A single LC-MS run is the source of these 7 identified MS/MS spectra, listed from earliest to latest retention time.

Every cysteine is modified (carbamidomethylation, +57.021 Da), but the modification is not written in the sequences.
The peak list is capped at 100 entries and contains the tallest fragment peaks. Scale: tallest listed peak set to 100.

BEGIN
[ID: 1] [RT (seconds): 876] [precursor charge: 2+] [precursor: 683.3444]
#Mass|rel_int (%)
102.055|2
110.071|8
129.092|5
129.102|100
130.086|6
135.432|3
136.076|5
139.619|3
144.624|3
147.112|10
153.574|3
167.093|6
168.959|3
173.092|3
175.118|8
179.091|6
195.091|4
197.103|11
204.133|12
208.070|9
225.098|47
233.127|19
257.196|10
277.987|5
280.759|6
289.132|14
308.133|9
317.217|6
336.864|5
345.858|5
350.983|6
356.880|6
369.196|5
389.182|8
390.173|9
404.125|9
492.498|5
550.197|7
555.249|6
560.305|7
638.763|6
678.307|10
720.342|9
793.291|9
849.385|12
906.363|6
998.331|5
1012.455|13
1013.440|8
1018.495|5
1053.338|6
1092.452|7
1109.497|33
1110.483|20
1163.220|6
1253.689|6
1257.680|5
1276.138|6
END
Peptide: KKPYECNELGK (prob. 99%)
Matched peaks: E immonium 102.06, y1-H2O 129.10, y1-NH3 130.09, Y immonium 136.08, y1 147.11, y2 204.13, b2 257.20, y3 317.22, int(ECN) 404.13, int(PYEC) 550.20, y9²⁺ 555.25, y5 560.31, y6 720.34, y7 849.39, y8 1012.46, y9-NH3 1092.45, y9 1109.50

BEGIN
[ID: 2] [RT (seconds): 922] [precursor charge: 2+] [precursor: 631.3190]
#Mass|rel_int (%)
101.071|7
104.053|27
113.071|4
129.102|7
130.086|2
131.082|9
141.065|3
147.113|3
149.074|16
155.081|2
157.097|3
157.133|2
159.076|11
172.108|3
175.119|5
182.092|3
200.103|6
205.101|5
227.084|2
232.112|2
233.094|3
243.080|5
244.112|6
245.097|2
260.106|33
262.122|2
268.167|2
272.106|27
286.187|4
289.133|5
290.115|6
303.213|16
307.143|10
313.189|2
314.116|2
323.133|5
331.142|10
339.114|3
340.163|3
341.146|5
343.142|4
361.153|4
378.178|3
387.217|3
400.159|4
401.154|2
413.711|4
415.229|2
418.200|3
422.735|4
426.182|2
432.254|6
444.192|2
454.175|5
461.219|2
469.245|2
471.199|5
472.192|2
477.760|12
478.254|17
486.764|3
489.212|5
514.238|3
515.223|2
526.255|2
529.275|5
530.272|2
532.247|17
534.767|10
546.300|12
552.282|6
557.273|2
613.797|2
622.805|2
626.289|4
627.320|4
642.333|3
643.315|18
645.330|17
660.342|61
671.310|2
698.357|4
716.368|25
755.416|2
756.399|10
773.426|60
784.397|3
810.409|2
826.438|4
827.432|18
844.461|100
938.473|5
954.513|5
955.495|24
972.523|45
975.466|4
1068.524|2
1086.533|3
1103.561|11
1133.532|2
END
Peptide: GTMQAINNERK (prob. 99%)
Matched peaks: Q immonium 101.07, M immonium 104.05, y1-H2O 129.10, y1-NH3 130.09, a2 131.08, b2-H2O 141.07, y1 147.11, b2 159.08, int(QA-CO) 172.11, int(QA) 200.10, int(TM-CO) 205.10, int(MQ-CO) 232.11, int(TM) 233.09, int(MQ) 260.11, a3 262.12, b3-H2O 272.11, y2-NH3 286.19, b3 290.12, y2 303.21, int(QAI) 313.19, int(MQA) 331.14, int(TMQ-H2O) 343.14, int(TMQ) 361.15, y6²⁺ 387.22, y3-NH3 415.23, y7²⁺ 422.74, y3 432.25, a5 461.22, b5-H2O 471.20, y8-H2O²⁺ 477.76, y8-NH3²⁺ 478.25, y8²⁺ 486.76, b5 489.21, int(NNER) 514.24, y4-NH3 529.28, y4 546.30, y9²⁺ 552.28, precursor-NH3²⁺ 622.81, y5-H2O 642.33, y5-NH3 643.32, y5 660.34, y6-H2O 755.42, y6-NH3 756.40, y6 773.43, y7-NH3 827.43, y7 844.46, y8-H2O 954.51, y8-NH3 955.50, y8 972.52, y9-NH3 1086.53, y9 1103.56

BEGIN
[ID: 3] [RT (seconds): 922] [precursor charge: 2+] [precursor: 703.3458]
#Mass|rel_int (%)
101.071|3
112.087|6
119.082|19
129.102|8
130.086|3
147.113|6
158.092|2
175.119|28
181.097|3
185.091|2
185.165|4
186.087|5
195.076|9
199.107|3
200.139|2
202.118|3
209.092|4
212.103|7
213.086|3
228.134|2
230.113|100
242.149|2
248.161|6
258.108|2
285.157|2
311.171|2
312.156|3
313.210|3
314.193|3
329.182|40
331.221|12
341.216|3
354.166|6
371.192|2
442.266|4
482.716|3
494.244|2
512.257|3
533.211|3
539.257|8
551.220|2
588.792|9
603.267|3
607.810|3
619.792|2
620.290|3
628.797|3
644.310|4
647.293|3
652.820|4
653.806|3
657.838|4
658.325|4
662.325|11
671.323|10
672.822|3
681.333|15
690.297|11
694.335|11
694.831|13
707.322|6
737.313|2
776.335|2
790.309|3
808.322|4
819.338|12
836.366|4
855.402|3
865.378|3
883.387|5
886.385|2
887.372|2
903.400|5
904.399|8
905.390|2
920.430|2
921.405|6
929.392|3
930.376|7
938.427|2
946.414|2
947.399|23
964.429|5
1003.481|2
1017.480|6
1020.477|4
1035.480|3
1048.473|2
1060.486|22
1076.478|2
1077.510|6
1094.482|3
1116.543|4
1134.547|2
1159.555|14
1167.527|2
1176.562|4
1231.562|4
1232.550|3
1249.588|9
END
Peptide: TQVIQESCERR (prob. 99%)
Matched peaks: Q immonium 101.07, R-NH3 immonium 112.09, y1-NH3 158.09, y1 175.12, int(QV-CO) 200.14, a2 202.12, b2-H2O 212.10, b2-NH3 213.09, int(QV) 228.13, b2 230.11, int(IQ) 242.15, int(QE) 258.11, b3-H2O 311.17, b3-NH3 312.16, y2-H2O 313.21, y2-NH3 314.19, b3 329.18, y2 331.22, int(QVI) 341.22, y5²⁺ 354.17, int(IQE) 371.19, b4 442.27, y7²⁺ 482.72, int(SCER) 533.21, y8²⁺ 539.26, y9²⁺ 588.79, y4-NH3 603.27, y4 620.29, y10-NH3²⁺ 644.31, y10²⁺ 652.82, y5-NH3 690.30, precursor-H2O²⁺ 694.34, precursor-NH3²⁺ 694.83, y5 707.32, y6-NH3 819.34, y6 836.37, b8-NH3 929.39, y7-NH3 947.40, y7 964.43, y8-NH3 1060.49, y8 1077.51, y9-NH3 1159.56, y9 1176.56, b10 1231.56

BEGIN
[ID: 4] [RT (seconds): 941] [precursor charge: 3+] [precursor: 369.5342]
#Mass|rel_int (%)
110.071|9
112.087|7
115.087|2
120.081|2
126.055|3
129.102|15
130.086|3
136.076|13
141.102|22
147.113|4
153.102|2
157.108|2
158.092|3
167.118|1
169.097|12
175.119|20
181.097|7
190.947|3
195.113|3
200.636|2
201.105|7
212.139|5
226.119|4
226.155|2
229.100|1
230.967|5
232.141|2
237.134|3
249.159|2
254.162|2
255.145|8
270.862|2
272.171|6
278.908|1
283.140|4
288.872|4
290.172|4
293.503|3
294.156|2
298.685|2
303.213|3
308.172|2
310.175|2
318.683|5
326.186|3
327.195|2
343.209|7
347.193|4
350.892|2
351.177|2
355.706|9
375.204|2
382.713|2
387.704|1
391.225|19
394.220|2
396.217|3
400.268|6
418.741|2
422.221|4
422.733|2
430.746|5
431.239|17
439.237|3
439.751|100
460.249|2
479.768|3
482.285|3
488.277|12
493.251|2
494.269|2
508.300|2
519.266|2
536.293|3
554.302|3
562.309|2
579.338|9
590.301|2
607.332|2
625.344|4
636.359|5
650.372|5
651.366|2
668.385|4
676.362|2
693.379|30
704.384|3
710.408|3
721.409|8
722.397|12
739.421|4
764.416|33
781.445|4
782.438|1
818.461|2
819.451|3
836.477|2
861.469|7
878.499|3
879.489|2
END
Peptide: MPPAGGPRAPR (prob. 99%)
Matched peaks: R-NH3 immonium 112.09, int(PA-CO) 141.10, y1-H2O 157.11, y1-NH3 158.09, int(PP-CO) 167.12, int(PA) 169.10, y1 175.12, int(PP) 195.11, a2 201.11, int(PAG) 226.12, b2 229.10, y2-H2O 254.16, y2-NH3 255.15, y2 272.17, int(PAGG) 283.14, y5-NH3²⁺ 290.17, y9³⁺ 293.50, y5²⁺ 298.69, y6-NH3²⁺ 318.68, y3-NH3 326.19, y6²⁺ 327.20, y3 343.21, y7-NH3²⁺ 347.19, y7²⁺ 355.71, y8-NH3²⁺ 382.71, y8²⁺ 391.23, y9-NH3²⁺ 431.24, y9²⁺ 439.75, y10-NH3²⁺ 479.77, y4-NH3 482.29, y10²⁺ 488.28, int(PAGGPR) 536.29, y5-NH3 579.34, y6-NH3 636.36, y7-NH3 693.38, y7 710.41, y8-NH3 764.42, y8 781.45, y9-NH3 861.47, y9 878.50

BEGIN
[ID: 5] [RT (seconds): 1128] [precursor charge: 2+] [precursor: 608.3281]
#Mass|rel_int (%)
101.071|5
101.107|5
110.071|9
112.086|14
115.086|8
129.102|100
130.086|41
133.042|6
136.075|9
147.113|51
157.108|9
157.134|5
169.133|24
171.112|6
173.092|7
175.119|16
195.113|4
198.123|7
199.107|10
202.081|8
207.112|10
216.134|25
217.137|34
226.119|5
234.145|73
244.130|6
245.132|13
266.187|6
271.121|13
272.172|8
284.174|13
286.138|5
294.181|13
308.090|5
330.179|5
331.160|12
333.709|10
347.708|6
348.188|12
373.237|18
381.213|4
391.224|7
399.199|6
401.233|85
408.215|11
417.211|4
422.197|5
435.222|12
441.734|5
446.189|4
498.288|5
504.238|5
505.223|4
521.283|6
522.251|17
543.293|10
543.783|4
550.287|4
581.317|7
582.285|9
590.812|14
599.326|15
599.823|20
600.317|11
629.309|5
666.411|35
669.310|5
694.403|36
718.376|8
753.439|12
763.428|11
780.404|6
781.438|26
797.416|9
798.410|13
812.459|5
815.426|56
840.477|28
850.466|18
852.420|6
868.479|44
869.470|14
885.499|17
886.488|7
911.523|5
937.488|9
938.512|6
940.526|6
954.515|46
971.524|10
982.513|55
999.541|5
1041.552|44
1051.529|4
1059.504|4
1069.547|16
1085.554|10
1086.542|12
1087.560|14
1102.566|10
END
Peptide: IMRPPVSSNSK (prob. 99%)
Matched peaks: K immonium 101.11, R-NH3 immonium 112.09, y1-H2O 129.10, y1-NH3 130.09, y1 147.11, int(PP) 195.11, int(SN) 202.08, y2-H2O 216.13, a2 217.14, y2 234.15, b2 245.13, int(PPV) 294.18, y3-H2O 330.18, y3-NH3 331.16, b6²⁺ 347.71, y3 348.19, a3 373.24, int(PPVS) 381.21, b7²⁺ 391.22, b3 401.23, y8²⁺ 408.22, y4-H2O 417.21, y4 435.22, b4 498.29, y5-H2O 504.24, y5-NH3 505.22, y5 522.25, int(PPVSSN) 582.29, precursor-H2O²⁺ 599.33, precursor-NH3²⁺ 599.82, a6 666.41, b6 694.40, y7 718.38, b7-H2O 763.43, b7 781.44, y8-H2O 797.42, y8-NH3 798.41, y8 815.43, a8 840.48, b8-H2O 850.47, b8 868.48, y9-NH3 954.52, y9 971.52, b9 982.51, a10 1041.55, b10-H2O 1051.53, b10 1069.55, y10-NH3 1085.55, y10 1102.57

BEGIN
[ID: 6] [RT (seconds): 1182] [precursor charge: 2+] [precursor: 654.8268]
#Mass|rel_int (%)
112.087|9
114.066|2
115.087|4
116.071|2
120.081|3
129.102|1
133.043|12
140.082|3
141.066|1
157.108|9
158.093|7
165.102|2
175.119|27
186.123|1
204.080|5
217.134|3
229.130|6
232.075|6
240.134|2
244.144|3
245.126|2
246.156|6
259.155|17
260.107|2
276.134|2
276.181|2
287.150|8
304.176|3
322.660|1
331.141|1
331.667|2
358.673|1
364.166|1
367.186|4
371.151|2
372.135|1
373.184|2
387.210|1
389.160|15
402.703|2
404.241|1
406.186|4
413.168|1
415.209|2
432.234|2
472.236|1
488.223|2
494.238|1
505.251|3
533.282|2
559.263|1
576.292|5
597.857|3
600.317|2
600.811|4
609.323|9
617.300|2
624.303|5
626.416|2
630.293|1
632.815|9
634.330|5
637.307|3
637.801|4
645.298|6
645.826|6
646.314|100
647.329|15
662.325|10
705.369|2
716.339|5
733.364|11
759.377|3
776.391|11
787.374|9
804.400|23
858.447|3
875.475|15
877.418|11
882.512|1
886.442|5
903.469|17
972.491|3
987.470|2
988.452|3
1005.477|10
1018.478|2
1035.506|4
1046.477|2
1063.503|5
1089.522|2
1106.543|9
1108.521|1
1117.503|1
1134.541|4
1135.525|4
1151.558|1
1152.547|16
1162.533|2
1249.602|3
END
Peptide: RFQTEAAVCAR (prob. 99%)
Matched peaks: R-NH3 immonium 112.09, F immonium 120.08, C(cam) immonium 133.04, y1-H2O 157.11, y1-NH3 158.09, y1 175.12, int(CA-CO) 204.08, y2-NH3 229.13, int(CA) 232.08, y2 246.16, int(VC) 260.11, int(FQ) 276.13, a2 276.18, b2-NH3 287.15, b2 304.18, b5-H2O²⁺ 322.66, int(AVC) 331.14, b5²⁺ 331.67, b6-NH3²⁺ 358.67, b6²⁺ 367.19, y3-NH3 389.16, b7²⁺ 402.70, a3 404.24, y3 406.19, b3-NH3 415.21, b3 432.23, y4-NH3 488.22, y9-H2O²⁺ 494.24, y4 505.25, b4 533.28, y5-NH3 559.26, y5 576.29, a5 634.33, b5-NH3 645.30, precursor-H2O²⁺ 645.83, precursor-NH3²⁺ 646.31, y6 647.33, b5 662.33, a6 705.37, b6-NH3 716.34, b6 733.36, b7-NH3 787.37, b7 804.40, a8 875.48, y8 877.42, b8-NH3 886.44, b8 903.47, y9-H2O 987.47, y9-NH3 988.45, y9 1005.48, a9 1035.51, b9-NH3 1046.48, b9 1063.50, a10 1106.54, b10-NH3 1117.50, b10 1134.54, y10-NH3 1135.53, y10 1152.55

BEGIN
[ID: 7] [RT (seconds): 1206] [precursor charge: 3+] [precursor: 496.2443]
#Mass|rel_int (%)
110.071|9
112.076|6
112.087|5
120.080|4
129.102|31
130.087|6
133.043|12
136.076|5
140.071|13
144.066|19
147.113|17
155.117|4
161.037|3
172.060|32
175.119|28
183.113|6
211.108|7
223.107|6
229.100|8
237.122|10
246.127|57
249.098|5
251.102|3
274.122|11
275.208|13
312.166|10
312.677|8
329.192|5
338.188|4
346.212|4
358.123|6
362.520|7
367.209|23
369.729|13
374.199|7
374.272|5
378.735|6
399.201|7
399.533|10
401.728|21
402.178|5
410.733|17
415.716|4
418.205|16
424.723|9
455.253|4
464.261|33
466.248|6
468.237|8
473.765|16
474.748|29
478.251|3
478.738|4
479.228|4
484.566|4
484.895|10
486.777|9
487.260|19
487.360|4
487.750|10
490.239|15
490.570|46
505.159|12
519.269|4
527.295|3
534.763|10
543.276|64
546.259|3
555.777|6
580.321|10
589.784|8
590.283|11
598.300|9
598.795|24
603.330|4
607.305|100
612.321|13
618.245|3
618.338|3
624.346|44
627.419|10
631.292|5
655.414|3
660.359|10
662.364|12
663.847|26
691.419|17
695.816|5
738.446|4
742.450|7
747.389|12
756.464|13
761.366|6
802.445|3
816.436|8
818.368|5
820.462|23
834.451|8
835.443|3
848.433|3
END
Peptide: CLQHLCRCALR (prob. 99%)
Matched peaks: H immonium 110.07, R-NH3 immonium 112.09, a1 133.04, y1 175.12, a2 246.13, b2 274.12, y5²⁺ 338.19, y8³⁺ 362.52, b3 402.18, y6²⁺ 418.21, y7²⁺ 474.75, precursor-H2O³⁺ 490.24, precursor-NH3³⁺ 490.57, y4 519.27, y8-NH3²⁺ 534.76, y8²⁺ 543.28, y9-NH3²⁺ 598.80, y9²⁺ 607.31, y10²⁺ 663.85, y6-NH3 818.37

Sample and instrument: Experimental condition: run type: standard. Spectra were acquired by HCD fragmentation. Material: synthetic peptides.